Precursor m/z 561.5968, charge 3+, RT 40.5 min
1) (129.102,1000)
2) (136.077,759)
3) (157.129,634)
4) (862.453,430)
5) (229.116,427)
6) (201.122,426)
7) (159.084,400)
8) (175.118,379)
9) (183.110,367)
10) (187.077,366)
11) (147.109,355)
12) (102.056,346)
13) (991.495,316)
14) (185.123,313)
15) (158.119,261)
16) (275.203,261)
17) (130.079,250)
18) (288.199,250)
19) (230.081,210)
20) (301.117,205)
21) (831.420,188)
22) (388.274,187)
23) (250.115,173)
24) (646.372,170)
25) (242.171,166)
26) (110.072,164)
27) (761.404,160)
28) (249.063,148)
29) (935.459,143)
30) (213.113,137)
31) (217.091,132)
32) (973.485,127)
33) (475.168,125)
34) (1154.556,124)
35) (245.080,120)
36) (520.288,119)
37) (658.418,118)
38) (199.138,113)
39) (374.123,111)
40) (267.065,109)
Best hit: LDADNYETDEELKK - secure
Modified residues: none
Theoretical neutral mass: 1681.7683 Da
Error: +0.2 ppm
Backbone bonds with an ion: 7 of 13
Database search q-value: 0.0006
Protein: Acireductone dioxygenase (KY290_037585, A0ABQ7TWB9)
Precursor neutral mass: 1681.769 Da
Fragment assignments: y1-H2O+ = 129.10, immonium Y = 136.08, y7+ = 862.45, b2+ = 229.12, a2+ = 201.12, y8+ = 991.50, y2+ = 275.20, y5+ = 646.37, y6+ = 761.40, y8-H2O+ = 973.49, internal ETDE = 475.17, y9+ = 1154.56

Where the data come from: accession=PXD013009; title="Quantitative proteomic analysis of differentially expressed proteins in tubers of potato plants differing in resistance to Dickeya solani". The sample comes from Solanum tuberosum. The sample: material: tuber tissue. Proteins were cut into peptides with trypsin. The mass spectrometer used for acquisition was Q Exactive.